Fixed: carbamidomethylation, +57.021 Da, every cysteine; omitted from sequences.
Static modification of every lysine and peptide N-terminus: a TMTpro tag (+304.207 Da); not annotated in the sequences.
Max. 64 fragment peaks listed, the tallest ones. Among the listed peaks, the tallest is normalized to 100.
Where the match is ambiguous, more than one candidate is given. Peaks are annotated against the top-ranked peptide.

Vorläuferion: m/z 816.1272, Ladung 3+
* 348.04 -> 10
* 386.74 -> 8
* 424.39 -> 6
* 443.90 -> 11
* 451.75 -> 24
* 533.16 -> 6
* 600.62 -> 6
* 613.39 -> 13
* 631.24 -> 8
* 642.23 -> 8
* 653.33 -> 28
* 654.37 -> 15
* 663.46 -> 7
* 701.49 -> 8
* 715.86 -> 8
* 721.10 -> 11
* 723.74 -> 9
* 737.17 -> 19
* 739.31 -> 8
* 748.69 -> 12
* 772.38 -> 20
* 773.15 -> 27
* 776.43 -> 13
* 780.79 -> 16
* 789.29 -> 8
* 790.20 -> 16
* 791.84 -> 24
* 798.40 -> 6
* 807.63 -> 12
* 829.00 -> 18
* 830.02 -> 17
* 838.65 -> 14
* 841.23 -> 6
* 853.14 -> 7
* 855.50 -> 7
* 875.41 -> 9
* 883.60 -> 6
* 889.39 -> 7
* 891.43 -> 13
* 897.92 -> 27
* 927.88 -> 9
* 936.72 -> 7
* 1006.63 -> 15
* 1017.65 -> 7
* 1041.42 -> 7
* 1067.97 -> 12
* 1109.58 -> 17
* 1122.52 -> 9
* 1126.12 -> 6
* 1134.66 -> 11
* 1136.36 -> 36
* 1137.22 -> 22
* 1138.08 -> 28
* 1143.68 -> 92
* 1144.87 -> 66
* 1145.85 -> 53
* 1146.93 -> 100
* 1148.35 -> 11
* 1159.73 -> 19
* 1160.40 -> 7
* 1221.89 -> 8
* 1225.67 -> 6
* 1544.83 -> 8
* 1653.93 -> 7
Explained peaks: 653.33 y3, 790.20 y4, 1017.65 y6, 721.10 y10 2+, 855.50 y13 2+, 737.17 b1, 891.43 b3, 1225.67 b6, 613.39 b6 2+, 642.23 b7 2+, 715.86 b8 2+, 829.00 b10 2+, 897.92 b11 2+, 776.43 b2-H2O, 772.38 b9 2+ or y4-H2O, 654.37 y3 iso1
Putative IDs: {"KGPNGYGFNLHSDK": "firm"}
Molecular formula: C92[13C]21H175N23[15N]6O30; Precursor mass error: +0.5 ppm; Backbone bonds with an ion: 8 of 13; Species: Mus musculus; Neutral mass: 2445.360 Da; Order not shown by the fragments: G2-P3, G5-Y6, N9-L10, S12-K14

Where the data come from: The sample was prepared from Mus musculus. Recorded for this sample: material: liver; mixed channels: liver from 8 mouse strains (129S1/SvImJ, A/J, C57BL/6J, CAST/EiJ, NOD/ShiLtJ, NZO/HlLtJ, PWK/PhJ, WSB/EiJ). The digest was prepared with trypsin. Instrument: Orbitrap Eclipse, CID. Fragments were measured at unit resolution, so match them within 0.5 m/z.